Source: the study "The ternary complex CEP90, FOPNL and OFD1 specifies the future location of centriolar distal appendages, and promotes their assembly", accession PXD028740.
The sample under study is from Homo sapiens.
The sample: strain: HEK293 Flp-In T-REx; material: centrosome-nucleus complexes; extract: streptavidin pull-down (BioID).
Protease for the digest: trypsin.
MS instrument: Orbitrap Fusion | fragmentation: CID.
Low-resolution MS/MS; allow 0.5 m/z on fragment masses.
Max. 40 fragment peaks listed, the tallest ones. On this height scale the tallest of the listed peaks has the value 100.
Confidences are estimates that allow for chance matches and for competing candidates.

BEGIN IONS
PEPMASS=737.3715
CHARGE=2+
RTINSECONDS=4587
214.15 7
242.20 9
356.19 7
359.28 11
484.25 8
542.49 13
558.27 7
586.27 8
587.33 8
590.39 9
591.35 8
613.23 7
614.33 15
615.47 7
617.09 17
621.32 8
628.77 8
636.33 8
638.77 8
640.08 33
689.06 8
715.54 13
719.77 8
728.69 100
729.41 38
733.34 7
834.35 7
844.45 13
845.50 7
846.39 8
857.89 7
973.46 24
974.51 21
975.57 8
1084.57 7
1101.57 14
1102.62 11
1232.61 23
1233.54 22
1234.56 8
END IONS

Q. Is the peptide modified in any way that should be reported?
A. Negative.

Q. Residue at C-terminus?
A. That is arginine (R).

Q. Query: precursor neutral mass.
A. Computed: 1472.728 Da. Method: (m/z − 1.00728) × 2.

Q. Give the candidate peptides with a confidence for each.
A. QLMQEEQDLLAR (0.99)

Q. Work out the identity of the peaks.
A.
359.28 → y3
587.33 → y5
715.54 → y6
844.45 → y7
973.46 → y8
1101.57 → y9
1232.61 → y10
617.09 → y10^2
242.20 → b2
1084.57 → y9-NH3
542.49 → y9-H2O^2
356.19 → b3-NH3
484.25 → b4-NH3
613.23 → b5-NH3
214.15 → a2
728.69 → p-H2O^2
845.50 → y7+i
1102.62 → y9+i
1233.54 → y10+i